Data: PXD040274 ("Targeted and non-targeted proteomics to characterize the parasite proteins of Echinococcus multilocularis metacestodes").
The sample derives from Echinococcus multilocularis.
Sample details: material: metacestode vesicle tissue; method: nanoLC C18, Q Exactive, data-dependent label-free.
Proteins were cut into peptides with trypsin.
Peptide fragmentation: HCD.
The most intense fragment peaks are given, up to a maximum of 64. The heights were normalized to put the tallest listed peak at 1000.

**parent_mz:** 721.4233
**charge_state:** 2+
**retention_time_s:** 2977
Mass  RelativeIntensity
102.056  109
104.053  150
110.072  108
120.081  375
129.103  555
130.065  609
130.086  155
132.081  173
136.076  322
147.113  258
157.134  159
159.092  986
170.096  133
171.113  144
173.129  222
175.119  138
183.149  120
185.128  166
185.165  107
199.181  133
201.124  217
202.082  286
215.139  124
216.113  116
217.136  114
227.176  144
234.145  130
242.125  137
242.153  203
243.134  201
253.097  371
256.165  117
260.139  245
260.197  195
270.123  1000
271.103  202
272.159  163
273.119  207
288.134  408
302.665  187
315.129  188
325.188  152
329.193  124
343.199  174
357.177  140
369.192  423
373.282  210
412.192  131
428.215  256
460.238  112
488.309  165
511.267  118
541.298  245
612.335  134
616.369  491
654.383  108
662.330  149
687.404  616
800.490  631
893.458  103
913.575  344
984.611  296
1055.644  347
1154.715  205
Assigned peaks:
y1	147.113
y2	260.197
y3	373.282
y4	488.309
y6	616.369
y7	687.404
y8	800.490
y9	913.575
y10	984.611
y11	1055.644
y12	1154.715
b2	288.134
y1-H2O	129.103
y1-NH3	130.086
b2-H2O	270.123
b3-H2O	369.192
b5-H2O	511.267
a2	260.139
AI-CO internal	157.134
VA internal	171.113
TV-CO internal	173.129
AI internal	185.128
IL-CO internal	199.181
TV internal	201.124
IL internal	227.176
VAA internal	242.153
AAI internal	256.165
TVA internal	272.159
AGAD internal	315.129
TVAA internal	343.199
GADL internal	357.177
imm W	159.092
Suggested sequence: WTVAAILAGADLLK (prob. 99%)
Elemental formula: C68H112N16O18
Intensity explained: 62%
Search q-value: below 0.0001
Protein's organism: Echinococcus multilocularis
Measured neutral mass: 1440.832 Da
Residues the ladder does not order: W1-T2, G9-A10